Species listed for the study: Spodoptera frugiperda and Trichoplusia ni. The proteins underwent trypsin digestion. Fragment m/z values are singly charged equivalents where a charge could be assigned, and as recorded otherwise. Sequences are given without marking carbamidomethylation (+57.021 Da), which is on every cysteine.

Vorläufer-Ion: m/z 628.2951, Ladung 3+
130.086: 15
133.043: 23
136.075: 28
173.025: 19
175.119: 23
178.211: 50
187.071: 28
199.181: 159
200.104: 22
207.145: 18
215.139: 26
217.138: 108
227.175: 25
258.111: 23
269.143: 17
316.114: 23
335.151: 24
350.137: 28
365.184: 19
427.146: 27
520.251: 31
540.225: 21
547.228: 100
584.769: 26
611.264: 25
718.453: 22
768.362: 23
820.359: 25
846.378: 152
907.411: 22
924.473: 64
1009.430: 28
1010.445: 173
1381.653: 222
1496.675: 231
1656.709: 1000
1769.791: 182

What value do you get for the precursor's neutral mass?
Neutral mass: 1881.863 Da; formula: (m/z − 1.00728) × 3.

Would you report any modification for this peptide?
The answer is no.

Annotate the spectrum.
175.119 = y1 +R, 768.362 = y6, 924.473 = y7 +R, 520.251 = y8++ +D, 584.769 = y9++ +E, 1381.653 = y11 +NV, 1496.675 = y12 +D, 1656.709 = y13 +C, 1769.791 = y14 +L, 227.175 = b2 +LL, 846.378 = b14-NH3++, 199.181 = a2, 133.043 = immonium C(cam), 136.075 = immonium Y

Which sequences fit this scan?
LLCDNVEDRPEFYGR 0.99

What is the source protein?
Beta-chimaerin (LOC113493681, A0A7E5VGY8, Trichoplusia ni), residues 25 to 39.